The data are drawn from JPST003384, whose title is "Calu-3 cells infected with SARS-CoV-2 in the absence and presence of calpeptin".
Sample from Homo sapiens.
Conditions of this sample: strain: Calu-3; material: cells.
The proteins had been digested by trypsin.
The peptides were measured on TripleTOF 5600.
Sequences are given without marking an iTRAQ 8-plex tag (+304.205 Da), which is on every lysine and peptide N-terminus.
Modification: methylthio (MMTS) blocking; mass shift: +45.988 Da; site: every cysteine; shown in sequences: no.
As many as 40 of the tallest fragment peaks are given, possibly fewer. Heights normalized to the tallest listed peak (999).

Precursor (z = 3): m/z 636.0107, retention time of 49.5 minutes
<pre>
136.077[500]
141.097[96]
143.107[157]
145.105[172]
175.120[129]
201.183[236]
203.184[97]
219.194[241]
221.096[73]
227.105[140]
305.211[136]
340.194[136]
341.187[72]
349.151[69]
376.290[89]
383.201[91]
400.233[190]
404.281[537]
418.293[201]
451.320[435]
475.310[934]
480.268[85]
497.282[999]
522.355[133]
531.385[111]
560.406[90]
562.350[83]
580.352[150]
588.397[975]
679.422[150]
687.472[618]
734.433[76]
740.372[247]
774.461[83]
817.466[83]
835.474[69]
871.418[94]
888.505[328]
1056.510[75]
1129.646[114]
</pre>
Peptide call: VALVYGQMNEPPGAR - 0.99
Modifications: only the fixed ones
Formula: C77[13C]7H136N23[15N]O24S
Mass error: +0.9 ppm
Matched intensity: 64%
Source protein: ATP synthase F(1) complex subunit beta, mitochondrial (ATP5F1B, P06576)
Organism: Homo sapiens
Precursor neutral mass: 1905.010 Da
Residues whose order the peaks leave open: G6-Q7, N9-E10, P12-A14
Peak identities: 136.077 = Y immonium | 175.120 = y1 | 227.105 = internal EP | 305.211 = cleaved tag | 349.151 = internal YGQ | 376.290 = a1 | 383.201 = y4-NH3 | 400.233 = y4 | 404.281 = b1 | 475.310 = b2 | 497.282 = y5 | 560.406 = a3 | 588.397 = b3 | 687.472 = b4 | 740.372 = y7 | 871.418 = y8 | 1056.510 = y10